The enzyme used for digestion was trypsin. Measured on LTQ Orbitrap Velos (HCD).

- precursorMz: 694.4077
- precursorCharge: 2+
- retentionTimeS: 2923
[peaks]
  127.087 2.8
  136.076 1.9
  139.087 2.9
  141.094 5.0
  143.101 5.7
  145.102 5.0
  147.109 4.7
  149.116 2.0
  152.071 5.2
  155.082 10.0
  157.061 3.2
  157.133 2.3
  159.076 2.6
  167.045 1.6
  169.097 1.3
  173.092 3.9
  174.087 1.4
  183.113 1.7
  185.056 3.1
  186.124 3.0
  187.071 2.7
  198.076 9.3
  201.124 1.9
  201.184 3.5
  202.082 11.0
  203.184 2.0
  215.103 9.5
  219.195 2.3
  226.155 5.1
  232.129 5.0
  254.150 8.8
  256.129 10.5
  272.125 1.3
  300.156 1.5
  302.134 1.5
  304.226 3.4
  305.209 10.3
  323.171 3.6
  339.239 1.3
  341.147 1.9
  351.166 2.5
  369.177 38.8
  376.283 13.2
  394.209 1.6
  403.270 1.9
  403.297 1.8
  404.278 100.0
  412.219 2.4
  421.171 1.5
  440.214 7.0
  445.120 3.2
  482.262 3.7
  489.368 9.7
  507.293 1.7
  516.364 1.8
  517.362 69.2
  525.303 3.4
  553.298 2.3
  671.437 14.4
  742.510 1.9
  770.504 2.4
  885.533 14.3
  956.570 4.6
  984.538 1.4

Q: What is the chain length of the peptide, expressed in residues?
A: Length: 11 residues.

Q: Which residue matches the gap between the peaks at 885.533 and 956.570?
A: The peaks are 71.037 apart, matching alanine (A) with residue mass 71.037.

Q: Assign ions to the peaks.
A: 232.129 y2; 984.538 y10; 404.278 b1; 517.362 b2; 671.437 b4; 770.504 b5; 885.533 b6; 956.570 b7; 215.103 y2-NH3; 302.134 y3-NH3; 376.283 a1; 489.368 a2; 742.510 a5; 127.087 PG-CO internal; 155.082 PG internal; 159.076 DA-CO internal; 174.087 SN-CO internal; 183.113 LS-H2O internal; 187.071 DA internal; 201.124 LS internal; 202.082 SN internal; 254.150 PGV internal; 272.125 GVD internal; 300.156 DAL internal; 369.177 PGVD internal; 440.214 PGVDA internal; 553.298 PGVDAL internal; 305.209 cleaved tag

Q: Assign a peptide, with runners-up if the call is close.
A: (itraq8)-VLPGVDALSNV (0.99)

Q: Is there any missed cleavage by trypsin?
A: Zero missed sites.